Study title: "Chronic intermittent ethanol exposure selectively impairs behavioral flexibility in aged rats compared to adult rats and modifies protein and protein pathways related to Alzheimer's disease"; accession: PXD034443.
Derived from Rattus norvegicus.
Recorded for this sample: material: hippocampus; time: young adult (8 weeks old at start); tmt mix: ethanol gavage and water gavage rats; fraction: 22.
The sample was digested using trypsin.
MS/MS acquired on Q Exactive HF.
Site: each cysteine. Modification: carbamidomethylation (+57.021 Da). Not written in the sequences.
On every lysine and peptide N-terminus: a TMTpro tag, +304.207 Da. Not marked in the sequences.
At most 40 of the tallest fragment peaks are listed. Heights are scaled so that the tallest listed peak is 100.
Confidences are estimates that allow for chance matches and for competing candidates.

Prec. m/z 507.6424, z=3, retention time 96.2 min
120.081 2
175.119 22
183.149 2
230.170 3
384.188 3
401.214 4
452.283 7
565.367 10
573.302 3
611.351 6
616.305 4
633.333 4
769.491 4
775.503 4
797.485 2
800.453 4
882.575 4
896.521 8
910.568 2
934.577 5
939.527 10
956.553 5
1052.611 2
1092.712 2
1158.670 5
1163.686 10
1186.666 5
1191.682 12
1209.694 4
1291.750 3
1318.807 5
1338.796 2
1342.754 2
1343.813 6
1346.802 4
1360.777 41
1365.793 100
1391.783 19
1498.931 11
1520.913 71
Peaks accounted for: nothing assigned
Best match: no peptide assigned
Neutral mass: 1519.905 Da